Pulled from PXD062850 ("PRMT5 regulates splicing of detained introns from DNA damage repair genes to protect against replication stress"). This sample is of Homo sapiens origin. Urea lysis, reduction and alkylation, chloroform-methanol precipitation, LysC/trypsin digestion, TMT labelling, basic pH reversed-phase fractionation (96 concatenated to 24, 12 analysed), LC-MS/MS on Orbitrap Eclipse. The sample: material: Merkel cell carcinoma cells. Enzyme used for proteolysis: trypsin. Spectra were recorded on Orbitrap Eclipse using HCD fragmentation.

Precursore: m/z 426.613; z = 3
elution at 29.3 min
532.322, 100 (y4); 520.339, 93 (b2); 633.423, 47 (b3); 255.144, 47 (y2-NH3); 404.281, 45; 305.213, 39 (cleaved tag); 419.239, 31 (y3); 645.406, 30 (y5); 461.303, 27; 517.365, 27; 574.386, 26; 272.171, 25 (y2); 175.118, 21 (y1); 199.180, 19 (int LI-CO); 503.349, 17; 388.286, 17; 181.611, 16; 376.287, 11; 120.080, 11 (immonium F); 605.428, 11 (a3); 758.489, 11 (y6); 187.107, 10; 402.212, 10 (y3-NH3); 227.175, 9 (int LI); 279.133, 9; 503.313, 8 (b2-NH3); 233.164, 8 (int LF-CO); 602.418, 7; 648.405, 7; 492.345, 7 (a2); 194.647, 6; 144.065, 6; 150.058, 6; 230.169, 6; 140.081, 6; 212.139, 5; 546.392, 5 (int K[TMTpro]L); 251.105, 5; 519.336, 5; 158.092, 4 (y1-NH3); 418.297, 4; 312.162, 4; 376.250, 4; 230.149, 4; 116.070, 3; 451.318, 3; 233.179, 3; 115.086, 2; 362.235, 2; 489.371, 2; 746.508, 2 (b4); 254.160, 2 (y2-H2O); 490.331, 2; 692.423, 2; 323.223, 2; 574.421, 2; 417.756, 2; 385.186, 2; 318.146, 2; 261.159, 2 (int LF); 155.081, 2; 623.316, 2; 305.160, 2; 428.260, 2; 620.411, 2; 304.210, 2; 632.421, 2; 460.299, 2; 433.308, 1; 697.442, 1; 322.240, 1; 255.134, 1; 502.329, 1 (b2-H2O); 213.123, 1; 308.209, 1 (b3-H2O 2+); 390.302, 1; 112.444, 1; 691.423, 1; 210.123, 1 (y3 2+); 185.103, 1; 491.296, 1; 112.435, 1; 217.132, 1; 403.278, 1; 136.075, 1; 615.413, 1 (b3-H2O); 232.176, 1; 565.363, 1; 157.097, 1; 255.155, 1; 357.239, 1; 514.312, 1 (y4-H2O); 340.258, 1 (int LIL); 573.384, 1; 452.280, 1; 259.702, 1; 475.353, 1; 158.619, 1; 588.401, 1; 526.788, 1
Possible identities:
#1 SK[TMTpro]LILFPR, probability 99%
Molecular formula: C55[13C]7H105N13[15N]2O13
Monoisotopic mass: 1276.8192 Da
Intensity explained: 61%
Protein's organism: Homo sapiens
Order not shown by the fragments: S1-K2